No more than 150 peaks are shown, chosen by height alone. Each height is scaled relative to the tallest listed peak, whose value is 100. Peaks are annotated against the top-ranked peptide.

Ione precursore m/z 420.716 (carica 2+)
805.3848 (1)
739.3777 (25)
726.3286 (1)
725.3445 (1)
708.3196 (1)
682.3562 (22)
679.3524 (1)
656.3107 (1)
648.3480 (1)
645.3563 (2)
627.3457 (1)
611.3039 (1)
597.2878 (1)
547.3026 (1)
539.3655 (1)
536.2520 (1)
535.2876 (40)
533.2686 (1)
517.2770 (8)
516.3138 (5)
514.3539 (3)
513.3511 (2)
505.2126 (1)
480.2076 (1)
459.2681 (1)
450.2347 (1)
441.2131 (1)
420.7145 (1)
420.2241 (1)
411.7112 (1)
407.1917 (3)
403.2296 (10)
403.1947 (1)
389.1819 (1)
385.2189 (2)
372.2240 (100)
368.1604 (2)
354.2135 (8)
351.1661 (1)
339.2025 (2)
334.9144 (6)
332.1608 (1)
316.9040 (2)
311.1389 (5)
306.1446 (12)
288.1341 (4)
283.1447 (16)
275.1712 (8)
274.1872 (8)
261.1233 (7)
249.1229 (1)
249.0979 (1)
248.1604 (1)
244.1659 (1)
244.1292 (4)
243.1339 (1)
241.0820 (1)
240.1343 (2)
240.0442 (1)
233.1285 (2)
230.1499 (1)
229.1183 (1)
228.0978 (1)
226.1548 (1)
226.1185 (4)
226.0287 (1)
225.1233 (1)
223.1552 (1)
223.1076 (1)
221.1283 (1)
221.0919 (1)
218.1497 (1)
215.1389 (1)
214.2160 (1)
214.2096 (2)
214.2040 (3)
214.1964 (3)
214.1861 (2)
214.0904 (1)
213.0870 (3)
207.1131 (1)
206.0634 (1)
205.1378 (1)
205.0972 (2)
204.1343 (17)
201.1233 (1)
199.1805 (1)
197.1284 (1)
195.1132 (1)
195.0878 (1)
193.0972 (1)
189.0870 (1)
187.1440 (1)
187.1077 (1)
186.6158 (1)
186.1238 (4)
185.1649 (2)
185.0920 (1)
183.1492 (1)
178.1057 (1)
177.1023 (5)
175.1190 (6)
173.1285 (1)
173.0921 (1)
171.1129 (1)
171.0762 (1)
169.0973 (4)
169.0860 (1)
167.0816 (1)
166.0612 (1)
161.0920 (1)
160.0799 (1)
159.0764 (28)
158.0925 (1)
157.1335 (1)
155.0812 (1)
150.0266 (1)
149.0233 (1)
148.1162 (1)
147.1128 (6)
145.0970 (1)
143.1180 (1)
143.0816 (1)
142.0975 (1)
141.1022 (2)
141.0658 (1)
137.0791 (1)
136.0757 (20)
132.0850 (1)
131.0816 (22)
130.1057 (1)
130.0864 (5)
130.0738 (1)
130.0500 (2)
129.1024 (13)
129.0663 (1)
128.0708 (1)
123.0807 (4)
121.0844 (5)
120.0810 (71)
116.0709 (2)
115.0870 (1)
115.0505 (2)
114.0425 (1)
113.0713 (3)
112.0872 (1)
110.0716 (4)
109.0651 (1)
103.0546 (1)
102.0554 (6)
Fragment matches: 147.1128: y1 +K, 204.1343: y2 +G, 275.1712: y3 +A, 372.2240: y4 +P, 186.6158: y4(2+), 535.2876: y5 +Y, 682.3562: y6 +F, 739.3777: y7 +G, 159.0764: b2 +TG, 306.1446: b3 +F, 129.1024: y1-H2O, 130.0864: y1-NH3, 186.1238: y2-H2O, 187.1077: y2-NH3, 354.2135: y4-H2O, 141.0658: b2-H2O, 288.1341: b3-H2O, 131.0816: a2, 411.7112: p-H2O(2+), 420.7145: p(2+), 129.0663: internal AG, 141.1022: internal PA-CO, 169.0973: internal PA, 177.1023: internal GF-CO, 205.0972: internal GF, 226.1185: internal PAG, 233.1285: internal YP-CO, 261.1233: internal YP, 283.1447: internal FY-CO, 311.1389: internal FY, 332.1608: internal YPA, 368.1604: internal GFY, 389.1819: internal YPAG, 120.0810: imm(F), 136.0757: imm(Y), 121.0844: imm(F) iso1, 132.0850: a2 iso1, 137.0791: imm(Y) iso1, 148.1162: y1 iso1, 160.0799: b2 iso1, 178.1057: internal GF-CO iso1, 205.1378: y2 iso1
Best hit: TGFYPAGK [99%]
Formula: C40H57N9O11
Theoretical neutral mass: 839.4178 Da
Matched intensity: 74%
Residues the ladder does not order: none

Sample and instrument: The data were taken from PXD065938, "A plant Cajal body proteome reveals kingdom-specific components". The biological source of the sample is Nicotiana benthamiana. Enzyme used for proteolysis: trypsin. Note that fragments of known charge are reported as if singly charged.